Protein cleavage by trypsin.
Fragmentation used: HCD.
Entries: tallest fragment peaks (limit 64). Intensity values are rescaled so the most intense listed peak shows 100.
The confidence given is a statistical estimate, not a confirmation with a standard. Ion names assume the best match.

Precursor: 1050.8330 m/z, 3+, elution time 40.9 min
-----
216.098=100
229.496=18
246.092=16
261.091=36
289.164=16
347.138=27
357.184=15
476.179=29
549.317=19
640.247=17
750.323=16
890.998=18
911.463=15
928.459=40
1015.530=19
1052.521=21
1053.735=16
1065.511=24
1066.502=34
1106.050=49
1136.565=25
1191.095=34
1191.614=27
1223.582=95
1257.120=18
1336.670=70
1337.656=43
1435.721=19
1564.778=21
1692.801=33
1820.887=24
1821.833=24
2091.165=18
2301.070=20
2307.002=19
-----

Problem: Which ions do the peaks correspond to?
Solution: 289.164 y(2) +NR; 549.317 y(4) +LF; 928.459 y(7) +SYE; 1065.511 y(8) +H; 1136.565 y(9) +A; 1223.582 y(10) +S; 1336.670 y(11) +I; 1435.721 y(12) +V; 1692.801 y(14) +EQ; 1820.887 y(15) +Q; 1106.050 y(18)++ +INY; 1191.095 y(20)++ +GI; 216.098 b(2) +TN; 347.138 b(3) +M; 476.179 b(4) +E; 246.092 int(NM); 261.091 int(ME)

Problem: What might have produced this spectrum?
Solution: TNMEYMGIINYQEQVISAHSYELFNR [confident]

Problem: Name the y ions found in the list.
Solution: y2, y4, y7, y8, y9, y10, y11, y12, y14, y15, y18 and y20.

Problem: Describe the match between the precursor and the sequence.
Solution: m/z calculated: 1050.8268. Resulting error: +5.9 ppm.

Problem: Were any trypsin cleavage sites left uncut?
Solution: Zero.

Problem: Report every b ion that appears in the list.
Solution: b2, b3 and b4.